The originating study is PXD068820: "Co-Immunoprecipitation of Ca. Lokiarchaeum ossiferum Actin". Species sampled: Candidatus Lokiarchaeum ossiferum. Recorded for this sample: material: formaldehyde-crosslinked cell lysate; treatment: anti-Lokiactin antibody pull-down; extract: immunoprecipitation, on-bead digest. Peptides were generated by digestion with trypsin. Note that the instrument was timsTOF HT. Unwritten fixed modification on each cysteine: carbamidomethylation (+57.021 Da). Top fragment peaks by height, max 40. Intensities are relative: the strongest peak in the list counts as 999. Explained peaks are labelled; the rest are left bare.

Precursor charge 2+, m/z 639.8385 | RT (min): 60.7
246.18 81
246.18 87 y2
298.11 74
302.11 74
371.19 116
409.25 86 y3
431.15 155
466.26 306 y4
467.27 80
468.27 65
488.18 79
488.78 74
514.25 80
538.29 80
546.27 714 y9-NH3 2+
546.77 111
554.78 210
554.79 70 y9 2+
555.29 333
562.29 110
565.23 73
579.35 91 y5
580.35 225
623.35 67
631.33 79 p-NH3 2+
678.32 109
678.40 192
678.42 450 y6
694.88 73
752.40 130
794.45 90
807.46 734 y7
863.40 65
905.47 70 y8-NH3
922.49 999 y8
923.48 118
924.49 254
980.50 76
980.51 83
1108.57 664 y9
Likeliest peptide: GIWDEVIGYVK (0.99)
Modified residues: none | Elemental formula: C61H91N13O17 | Calculated mass: 1277.6656 Da | Mass error: -2.5 ppm | Explained intensity: 57% | Cleavages seen: 8 of 10 | From protein: Methionine aminopeptidase 1, mitochondrial (NEF87_004617, A0ABY6HXT1) | Observed mass: 1277.662 Da